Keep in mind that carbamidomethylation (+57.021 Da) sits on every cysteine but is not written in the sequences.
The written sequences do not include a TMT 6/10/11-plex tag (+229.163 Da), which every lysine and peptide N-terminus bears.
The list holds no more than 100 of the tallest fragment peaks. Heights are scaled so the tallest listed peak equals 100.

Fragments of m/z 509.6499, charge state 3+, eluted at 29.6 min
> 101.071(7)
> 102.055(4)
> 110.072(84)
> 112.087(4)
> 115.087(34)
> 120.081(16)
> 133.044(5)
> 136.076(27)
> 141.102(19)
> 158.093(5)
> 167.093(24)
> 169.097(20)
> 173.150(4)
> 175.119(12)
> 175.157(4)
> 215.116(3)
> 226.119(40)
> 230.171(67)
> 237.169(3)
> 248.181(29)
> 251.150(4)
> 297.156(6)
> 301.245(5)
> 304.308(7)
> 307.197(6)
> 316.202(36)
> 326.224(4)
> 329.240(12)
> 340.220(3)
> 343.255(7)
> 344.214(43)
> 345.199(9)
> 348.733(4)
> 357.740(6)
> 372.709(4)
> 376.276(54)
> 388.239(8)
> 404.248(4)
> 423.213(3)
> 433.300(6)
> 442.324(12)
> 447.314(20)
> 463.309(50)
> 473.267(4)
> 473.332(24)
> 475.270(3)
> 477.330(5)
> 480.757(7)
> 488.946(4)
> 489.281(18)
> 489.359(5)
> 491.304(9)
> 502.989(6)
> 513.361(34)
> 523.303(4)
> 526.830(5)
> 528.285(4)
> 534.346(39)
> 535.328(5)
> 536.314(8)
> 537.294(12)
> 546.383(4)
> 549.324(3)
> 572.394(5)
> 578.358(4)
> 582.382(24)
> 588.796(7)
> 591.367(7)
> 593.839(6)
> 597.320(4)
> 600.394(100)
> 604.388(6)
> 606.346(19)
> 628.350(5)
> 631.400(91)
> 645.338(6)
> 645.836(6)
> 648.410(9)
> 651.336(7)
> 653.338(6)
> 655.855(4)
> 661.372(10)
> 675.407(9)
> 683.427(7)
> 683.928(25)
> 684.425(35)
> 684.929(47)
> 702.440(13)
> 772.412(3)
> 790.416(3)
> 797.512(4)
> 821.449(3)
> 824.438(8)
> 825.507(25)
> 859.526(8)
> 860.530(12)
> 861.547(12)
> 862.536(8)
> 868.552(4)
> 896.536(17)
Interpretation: VIASPQAPASK 99%
Explained intensity: 43%
Taxon: Rattus norvegicus
Observed mass: 1525.928 Da
Peaks accounted for: 376.276: y1, 463.309: y2, 534.346: y3, 631.400: y4, 316.202: y4++, 702.440: y5, 329.240: b1, 442.324: b2, 513.361: b3, 600.394: b4, 825.507: b6, 896.536: b7, 307.197: y4-H2O++, 684.425: y5-H2O, 582.382: b4-H2O, 301.245: a1, 797.512: a6, 868.552: a7, 297.156: PQA internal, 101.071: imm. Q, 230.171: intact tag

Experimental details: The sample was sourced from Rattus norvegicus. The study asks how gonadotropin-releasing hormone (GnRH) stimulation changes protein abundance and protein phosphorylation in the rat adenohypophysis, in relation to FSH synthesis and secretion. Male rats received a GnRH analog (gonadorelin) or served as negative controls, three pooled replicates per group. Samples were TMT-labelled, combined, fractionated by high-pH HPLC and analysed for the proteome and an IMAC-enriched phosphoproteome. Experimental condition: material: adenohypophysis; multiplexed conditions: negative control and GnRH (gonadorelin) treated. Cleavage enzyme: trypsin. These are HCD spectra acquired on Q Exactive HF.